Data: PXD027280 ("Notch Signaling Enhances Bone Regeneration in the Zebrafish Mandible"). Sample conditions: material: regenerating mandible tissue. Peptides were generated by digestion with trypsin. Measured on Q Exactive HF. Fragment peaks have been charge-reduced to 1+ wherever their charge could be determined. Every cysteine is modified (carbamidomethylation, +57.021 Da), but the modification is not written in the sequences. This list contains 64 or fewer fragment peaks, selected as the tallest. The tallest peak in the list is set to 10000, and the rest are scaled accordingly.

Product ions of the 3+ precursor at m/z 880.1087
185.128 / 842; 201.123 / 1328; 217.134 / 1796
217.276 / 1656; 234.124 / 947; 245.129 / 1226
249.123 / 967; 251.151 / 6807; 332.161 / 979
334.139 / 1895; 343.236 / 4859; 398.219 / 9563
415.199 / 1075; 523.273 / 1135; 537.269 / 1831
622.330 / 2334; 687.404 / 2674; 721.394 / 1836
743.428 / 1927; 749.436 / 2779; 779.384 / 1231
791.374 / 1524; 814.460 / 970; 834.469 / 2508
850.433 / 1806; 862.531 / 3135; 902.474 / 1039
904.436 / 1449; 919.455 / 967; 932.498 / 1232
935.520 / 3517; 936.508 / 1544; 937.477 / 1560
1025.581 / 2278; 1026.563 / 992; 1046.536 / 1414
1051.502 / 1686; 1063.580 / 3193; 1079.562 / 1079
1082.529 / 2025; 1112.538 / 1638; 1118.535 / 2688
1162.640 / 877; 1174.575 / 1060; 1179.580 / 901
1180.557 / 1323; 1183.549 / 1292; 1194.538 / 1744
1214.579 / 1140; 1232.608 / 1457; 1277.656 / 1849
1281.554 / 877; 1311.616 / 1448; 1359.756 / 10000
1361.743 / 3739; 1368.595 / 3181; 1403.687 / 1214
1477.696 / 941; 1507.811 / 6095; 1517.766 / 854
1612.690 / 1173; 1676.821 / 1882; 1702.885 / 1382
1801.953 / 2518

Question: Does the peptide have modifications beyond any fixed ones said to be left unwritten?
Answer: None.

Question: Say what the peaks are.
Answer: 343.236 is y3 | 622.330 is b6 | 687.404 is y7 | 721.394 is b7 | 779.384 is b14-H2O(2+) | 834.469 is y8 | 850.433 is b8 | 919.455 is b9-H2O | 935.520 is y9 | 937.477 is b9 | 1046.536 is y10-NH3 | 1063.580 is y10 | 1082.529 is b10-H2O | 1162.640 is y11 | 1214.579 is b11 | 1277.656 is y12

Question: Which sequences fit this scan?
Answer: VQSHAVVESYNFDVQTFGSSLPVK - secure

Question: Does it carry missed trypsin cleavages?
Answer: Zero.

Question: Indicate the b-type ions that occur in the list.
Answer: b6, b7, b8, b9 and b11.

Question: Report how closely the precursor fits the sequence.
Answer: Computed m/z 880.1098, giving -1.2 ppm error.

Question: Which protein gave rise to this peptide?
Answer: Nuclear pore complex protein Nup133 (nup133, F1QNV4), residues 49 to 72.